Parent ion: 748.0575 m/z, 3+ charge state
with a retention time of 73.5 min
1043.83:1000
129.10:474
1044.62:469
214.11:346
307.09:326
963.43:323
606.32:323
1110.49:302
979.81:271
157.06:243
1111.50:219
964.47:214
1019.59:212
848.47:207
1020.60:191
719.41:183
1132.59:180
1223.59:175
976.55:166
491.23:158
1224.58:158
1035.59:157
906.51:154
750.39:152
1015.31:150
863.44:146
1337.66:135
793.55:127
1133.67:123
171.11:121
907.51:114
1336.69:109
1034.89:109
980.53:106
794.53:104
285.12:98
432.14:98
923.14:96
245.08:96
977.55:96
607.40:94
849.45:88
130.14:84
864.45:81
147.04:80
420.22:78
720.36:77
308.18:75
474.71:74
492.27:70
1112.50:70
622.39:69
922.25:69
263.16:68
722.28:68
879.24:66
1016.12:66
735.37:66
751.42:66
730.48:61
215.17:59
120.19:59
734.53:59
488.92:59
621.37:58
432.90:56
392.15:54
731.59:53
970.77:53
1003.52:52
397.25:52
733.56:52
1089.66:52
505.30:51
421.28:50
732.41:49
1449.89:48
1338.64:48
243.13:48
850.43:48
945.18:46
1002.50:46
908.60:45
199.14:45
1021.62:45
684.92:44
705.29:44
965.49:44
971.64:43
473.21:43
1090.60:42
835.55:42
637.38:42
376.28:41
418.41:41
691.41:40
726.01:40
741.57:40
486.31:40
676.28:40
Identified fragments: y1 +K at 147.04; y2 +C[+57.0215] at 307.09; y3 +I at 420.22; y4 +A at 491.23; y5 +D at 606.32; y6 +I at 719.41; y7 +E at 848.47; y8 +D at 963.43; y9 +F at 1110.49; y10 +I at 1223.59; y11 +I at 1336.69; y12 +I at 1449.89; y17^2 at 979.81; y18^2 +A at 1015.31; y19^2 +G at 1043.83; b1 +[+43.0058]-L at 157.06; b2 +G at 214.11; b3 +A at 285.12; b5 +NS at 486.31; b8^2 +GLH at 397.25; b9 +I at 906.51; b10 +I at 1019.59; b11 +I at 1132.59; b10-NH3 at 1002.50; a1 or y1-H2O at 129.10; immonium F at 120.19; y4 isotope at 492.27; y5 isotope at 607.40; y6 isotope at 720.36; y7 isotope at 849.45; b9 isotope at 907.51; y8 isotope at 964.47; y9 isotope at 1111.50; b11 isotope at 1133.67; y10 isotope at 1224.58
Best candidate: [+43.0058]-LGANSGLHIIIFDEIDAIC[+57.0215]K
Confidence: 0.85
Other possibilities: anything else (prob. 0.15)
Error: +1.9 ppm
Intensity explained: 58%
Protein match: Vesicle-fusing ATPase (Nsf, P46460)
Position in protein: 316-335
Organism: Mus musculus
Neutral mass: 2241.151 Da
Residues whose order the peaks leave open: N4-S5, G6-H8

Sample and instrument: In terms of species, the sample is from Mus musculus. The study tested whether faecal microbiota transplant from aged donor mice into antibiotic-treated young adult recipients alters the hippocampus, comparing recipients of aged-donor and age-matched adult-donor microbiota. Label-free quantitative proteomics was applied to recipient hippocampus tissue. enzyme=trypsin. Mass spectrometer Orbitrap Fusion ETD, fragmentation HCD. MS2 resolution: low (0.5 m/z tolerance).